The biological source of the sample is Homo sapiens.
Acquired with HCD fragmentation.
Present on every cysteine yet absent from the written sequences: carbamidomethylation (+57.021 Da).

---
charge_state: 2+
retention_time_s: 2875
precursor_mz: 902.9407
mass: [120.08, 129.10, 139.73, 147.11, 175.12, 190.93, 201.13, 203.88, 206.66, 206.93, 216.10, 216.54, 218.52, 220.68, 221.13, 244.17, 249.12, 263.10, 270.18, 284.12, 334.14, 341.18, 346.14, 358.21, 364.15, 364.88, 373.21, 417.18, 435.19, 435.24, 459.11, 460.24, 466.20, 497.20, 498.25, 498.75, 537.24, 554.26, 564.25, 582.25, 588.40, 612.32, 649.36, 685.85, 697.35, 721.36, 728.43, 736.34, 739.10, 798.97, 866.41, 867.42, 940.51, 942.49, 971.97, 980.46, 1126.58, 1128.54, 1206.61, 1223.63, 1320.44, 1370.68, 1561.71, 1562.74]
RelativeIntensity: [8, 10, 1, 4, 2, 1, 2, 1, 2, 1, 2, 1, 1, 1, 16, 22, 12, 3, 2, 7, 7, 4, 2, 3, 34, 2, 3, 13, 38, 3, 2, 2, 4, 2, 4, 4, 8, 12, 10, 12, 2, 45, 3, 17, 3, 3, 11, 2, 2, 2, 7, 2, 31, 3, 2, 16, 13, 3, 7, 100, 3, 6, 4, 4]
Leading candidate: TFDAFPGEPDKELNPK
Chance of being right: 99%
Mods: none | Elemental formula: C82H121N19O27 | Calculated mass: 1803.8679 Da | Error: -0.6 ppm | Intensity explained: 82% | Source protein: Aminoacyl tRNA synthase complex-interacting multifunctional protein 1 (AIMP1, Q12904) | Location: 252-267 | Species: Homo sapiens | Order not fixed by the main ion series: T1-F2, G7-E8, P9-D10, K11-L13
Fragment ions:
- y1, 147.11
- y2, 244.17
- y3, 358.21
- y6, 728.43
- y8, 940.51
- y10, 1126.58
- y11, 1223.63
- y11++, 612.32
- y12, 1370.68
- y12++, 685.85
- y13++, 721.36
- b2, 249.12
- b3, 364.15
- b4, 435.19
- b5, 582.25
- b14, 1561.71
- y1-H2O, 129.10
- y3-NH3, 341.18
- y11-NH3, 1206.61
- b3-H2O, 346.14
- b4-H2O, 417.18
- b5-H2O, 564.25
- a2, 221.13
- a5, 554.26
- FD internal, 263.10
- PGE internal, 284.12
- FDA internal, 334.14
- PDKELN internal, 697.35
- imm. F, 120.08